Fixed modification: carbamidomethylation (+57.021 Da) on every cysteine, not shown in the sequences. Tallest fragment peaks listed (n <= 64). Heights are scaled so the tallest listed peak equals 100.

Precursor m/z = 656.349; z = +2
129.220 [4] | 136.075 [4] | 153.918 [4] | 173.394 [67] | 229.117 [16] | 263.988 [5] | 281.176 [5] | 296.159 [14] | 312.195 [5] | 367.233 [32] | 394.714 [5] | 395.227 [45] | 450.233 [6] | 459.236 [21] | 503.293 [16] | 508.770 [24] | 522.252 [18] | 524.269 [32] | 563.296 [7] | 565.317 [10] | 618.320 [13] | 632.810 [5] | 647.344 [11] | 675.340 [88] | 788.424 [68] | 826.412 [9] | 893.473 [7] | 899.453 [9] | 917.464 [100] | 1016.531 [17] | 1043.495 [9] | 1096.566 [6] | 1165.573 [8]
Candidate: (-17.03)-QALVELGDEARK 99%
Modifications: cyclisation to pyroglutamate on the N-terminus
Molecular formula: C56H94N16O20
Calculated mass: 1310.6830 Da
Bonds covered: 8 of 11
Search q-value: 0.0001
Precursor neutral mass: 1310.683 Da
Stretches of unproven order: Q1-A2, E9-R11
Ions assigned:
503.293  y4
618.320  y5 +D
675.340  y6 +G
788.424  y7 +L
394.714  y7^2
917.464  y8 +E
459.236  y8^2
1016.531  y9 +V
508.770  y9^2
565.317  y10^2 +L
296.159  b3 +(-17.03)-QAL
395.227  b4 +V
524.269  b5 +E
1165.573  b11
899.453  y8-H2O
450.233  y8-H2O^2
367.233  a4
647.344  precursor-H2O^2
229.117  internal VE

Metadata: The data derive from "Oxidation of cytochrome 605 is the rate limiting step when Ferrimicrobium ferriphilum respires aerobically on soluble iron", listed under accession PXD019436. Organism of origin: Ferrimicrobium acidiphilum DSM 19497. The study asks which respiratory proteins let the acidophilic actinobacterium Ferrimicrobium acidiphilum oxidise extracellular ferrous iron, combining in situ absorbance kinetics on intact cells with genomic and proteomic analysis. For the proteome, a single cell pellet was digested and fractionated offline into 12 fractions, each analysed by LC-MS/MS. Sample details: run type: fraction series; strain: DSM 19497; material: cells; fraction: basic reverse phase fraction 05. Protease used: trypsin. Precursors were fragmented using HCD; instrument: Orbitrap Fusion.